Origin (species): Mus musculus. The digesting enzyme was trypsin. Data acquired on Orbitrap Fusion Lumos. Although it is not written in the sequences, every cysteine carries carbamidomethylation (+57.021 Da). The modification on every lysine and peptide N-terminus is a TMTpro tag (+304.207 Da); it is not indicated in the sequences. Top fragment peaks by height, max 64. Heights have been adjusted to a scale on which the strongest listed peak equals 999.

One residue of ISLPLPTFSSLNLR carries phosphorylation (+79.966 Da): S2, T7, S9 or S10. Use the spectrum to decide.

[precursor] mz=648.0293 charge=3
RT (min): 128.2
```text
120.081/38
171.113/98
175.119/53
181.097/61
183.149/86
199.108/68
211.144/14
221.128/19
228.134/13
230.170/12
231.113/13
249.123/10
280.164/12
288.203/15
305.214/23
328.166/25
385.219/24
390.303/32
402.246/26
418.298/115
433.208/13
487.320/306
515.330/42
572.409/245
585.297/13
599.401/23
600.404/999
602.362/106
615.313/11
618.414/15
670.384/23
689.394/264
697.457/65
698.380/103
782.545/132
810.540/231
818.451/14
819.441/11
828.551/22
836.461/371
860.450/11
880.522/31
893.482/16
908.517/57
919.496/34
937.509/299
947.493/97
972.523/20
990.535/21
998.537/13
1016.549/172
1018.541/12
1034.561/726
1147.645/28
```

It sits on S2: IS(ph)LPLPTFSSLNLR. There is a fit between b3 at 698.380, y8 at 937.509 and y9 at 1034.561 and S2, and none between b3 at 698.380, y8 at 937.509 and y9 at 1034.561 and T7. Agreement with y7 at 836.461, y8 at 937.509 and y9 at 1034.561 is found for S2 but not for S9. The assignment to S2 agrees with y7 at 836.461, y8 at 937.509 and y9 at 1034.561, while the assignment to S10 does not.

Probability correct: 99%
Explained peaks: 120.081 -> imm. F; 171.113 -> internal-PT-CO; 175.119 -> y1; 181.097 -> internal-PT-H2O; 183.149 -> internal-LP-CO; 199.108 -> internal-PT; 211.144 -> internal-LP; 221.128 -> internal-TF-CO; 228.134 -> internal-LN; 231.113 -> internal-TF-H2O; 249.123 -> internal-TF; 288.203 -> y2; 305.214 -> cleaved tag; 385.219 -> y3-NH3; 390.303 -> a1; 402.246 -> y3; 418.298 -> b1; 433.208 -> internal-PTFS; 487.320 -> b2-H3PO4; 515.330 -> y4; 585.297 -> b2; 600.404 -> b3-H3PO4; 602.362 -> y5; 670.384 -> a3; 689.394 -> y6; 697.457 -> b4-H3PO4; 698.380 -> b3; 810.540 -> b5-H3PO4; 818.451 -> y7-H2O; 819.441 -> y7-NH3; 836.461 -> y7; 880.522 -> a5; 908.517 -> b5; 919.496 -> y8-H2O; 937.509 -> y8; 1016.549 -> y9-H2O; 1034.561 -> y9; 1147.645 -> y10